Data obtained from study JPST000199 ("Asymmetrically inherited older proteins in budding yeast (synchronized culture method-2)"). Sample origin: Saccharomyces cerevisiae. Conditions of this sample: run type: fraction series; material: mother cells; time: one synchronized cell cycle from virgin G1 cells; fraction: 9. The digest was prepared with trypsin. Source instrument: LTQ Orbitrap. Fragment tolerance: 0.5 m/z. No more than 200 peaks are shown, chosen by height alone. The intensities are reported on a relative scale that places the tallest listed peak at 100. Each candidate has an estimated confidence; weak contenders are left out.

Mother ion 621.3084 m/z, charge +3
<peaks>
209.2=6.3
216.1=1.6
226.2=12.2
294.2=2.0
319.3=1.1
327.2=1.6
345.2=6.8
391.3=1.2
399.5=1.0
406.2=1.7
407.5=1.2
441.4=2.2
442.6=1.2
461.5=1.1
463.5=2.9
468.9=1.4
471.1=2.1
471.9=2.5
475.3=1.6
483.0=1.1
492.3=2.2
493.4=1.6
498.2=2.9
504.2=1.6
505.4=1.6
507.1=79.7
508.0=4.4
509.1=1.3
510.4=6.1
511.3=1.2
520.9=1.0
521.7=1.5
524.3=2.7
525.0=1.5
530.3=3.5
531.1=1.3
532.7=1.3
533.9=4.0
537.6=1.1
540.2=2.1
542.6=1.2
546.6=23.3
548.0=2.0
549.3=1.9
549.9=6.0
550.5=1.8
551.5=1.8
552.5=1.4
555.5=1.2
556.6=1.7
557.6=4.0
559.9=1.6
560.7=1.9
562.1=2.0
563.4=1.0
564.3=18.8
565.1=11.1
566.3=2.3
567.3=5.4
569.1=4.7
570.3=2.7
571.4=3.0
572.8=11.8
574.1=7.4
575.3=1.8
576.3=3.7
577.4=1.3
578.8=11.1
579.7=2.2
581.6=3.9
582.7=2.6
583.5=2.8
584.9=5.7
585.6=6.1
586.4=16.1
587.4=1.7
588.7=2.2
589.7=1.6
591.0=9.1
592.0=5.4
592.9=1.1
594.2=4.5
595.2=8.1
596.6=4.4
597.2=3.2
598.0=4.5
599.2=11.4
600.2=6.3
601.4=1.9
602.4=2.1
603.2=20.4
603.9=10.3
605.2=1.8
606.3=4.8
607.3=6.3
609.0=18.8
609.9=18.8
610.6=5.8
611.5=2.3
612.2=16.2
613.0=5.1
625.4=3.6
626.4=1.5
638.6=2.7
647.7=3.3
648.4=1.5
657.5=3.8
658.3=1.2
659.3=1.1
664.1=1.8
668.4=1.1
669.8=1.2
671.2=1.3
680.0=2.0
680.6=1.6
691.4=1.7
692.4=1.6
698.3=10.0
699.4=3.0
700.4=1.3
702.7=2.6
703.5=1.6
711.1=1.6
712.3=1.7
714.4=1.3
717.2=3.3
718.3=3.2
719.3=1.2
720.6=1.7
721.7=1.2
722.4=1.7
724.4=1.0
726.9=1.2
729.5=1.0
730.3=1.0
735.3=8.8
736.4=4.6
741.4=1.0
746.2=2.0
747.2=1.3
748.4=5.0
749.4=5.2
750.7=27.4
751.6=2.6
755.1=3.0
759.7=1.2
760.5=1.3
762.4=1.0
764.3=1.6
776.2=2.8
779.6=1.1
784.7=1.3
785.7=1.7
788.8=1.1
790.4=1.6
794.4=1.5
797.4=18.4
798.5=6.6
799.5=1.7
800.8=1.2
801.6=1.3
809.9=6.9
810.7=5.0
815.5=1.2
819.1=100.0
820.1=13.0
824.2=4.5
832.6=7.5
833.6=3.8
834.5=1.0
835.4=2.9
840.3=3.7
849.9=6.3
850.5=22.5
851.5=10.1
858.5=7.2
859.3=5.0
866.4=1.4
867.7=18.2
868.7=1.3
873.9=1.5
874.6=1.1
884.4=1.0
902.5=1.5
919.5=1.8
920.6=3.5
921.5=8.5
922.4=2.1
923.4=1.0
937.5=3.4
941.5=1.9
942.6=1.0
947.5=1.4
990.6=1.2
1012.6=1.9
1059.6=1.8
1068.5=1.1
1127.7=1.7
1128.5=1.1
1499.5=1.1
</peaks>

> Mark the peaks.
  294.2 y2 +FK
  441.4 y3 +F
  698.3 y5 +EQ
  797.4 y6 +V
  507.1 y8++ +SK
  564.3 y9++ +D
  657.5 y11++ +AD
  750.7 y13++ +GE
  819.1 y14++ +H
  546.6 y14+++
  867.7 y15++ +P
  578.8 y15+++
  226.2 b2 +KP
  735.3 b7
  850.5 b8 +D
  937.5 b9 +S
  345.2 b3-H2O
  602.4 b6-H2O
  603.2 b6-NH3
  572.8 b15+++ or y15-H2O+++
  699.4 y5 isotope
  736.4 b7 isotope
  798.5 y6 isotope
  851.5 b8 isotope

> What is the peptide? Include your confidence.
- KPHGEADDSKVEQFFK - 99%